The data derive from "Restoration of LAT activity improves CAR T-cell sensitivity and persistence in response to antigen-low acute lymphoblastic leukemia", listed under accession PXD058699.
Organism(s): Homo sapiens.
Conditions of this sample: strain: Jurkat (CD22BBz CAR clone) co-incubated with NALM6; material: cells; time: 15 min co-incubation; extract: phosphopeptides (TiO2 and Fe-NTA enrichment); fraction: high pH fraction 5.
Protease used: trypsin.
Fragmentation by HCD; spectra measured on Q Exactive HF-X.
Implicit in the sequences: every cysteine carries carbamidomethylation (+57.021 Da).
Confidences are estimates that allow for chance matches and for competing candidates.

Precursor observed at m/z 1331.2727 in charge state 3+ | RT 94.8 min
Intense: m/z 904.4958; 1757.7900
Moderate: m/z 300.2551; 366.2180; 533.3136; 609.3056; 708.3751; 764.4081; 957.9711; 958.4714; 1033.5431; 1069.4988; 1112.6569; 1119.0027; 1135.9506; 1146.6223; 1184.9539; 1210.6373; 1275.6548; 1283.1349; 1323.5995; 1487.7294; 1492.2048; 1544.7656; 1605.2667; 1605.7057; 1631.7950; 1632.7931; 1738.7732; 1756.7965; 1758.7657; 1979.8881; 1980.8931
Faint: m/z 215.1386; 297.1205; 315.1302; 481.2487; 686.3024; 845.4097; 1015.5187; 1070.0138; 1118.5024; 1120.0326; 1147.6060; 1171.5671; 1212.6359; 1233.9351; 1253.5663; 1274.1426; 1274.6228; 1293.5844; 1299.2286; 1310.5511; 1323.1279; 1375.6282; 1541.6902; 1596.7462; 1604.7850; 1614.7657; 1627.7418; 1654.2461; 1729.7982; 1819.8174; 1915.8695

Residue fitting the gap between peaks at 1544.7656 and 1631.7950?
The peaks are 87.0294 apart, matching serine (S) with residue mass 87.0320.

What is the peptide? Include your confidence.
ELEGQEPEPR(+6)PTEEEPGS(ph)PWSGPDELEPVVQDGQR(+6)
ID confidence: 99%

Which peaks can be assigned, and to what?
215.14 (a2) | 297.12 (int(EGQ-H2O)) | 315.13 (int(EGQ)) | 366.22 (y3) | 481.25 (y4) | 609.31 (y5) | 686.30 (b6) | 708.38 (y6) | 904.50 (y8) | 957.97 (y17^2) | 958.47 (y17^2 13C) | 1015.52 (y9-H2O) | 1033.54 (y9) | 1118.50 (y20^2) | 1119.00 (y20^2 13C) | 1146.62 (y10) | 1171.57 (b10) | 1275.65 (y11) | 1487.73 (y13) | 1544.77 (y14) | 1604.79 (y29-H3PO4^2) | 1614.77 (y15-NH3) | 1627.74 (b14) | 1631.80 (y15) | 1632.79 (y15 13C) | 1738.77 (b15-H2O) | 1756.80 (b15) | 1757.79 (b15 13C) | 1979.89 (b18-H3PO4) | 1980.89 (b18-H3PO4 13C)

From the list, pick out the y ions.
y3, y4, y5, y6, y8, y9, y10, y11, y13, y14, y15, y17 and y20.

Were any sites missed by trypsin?
No site was missed.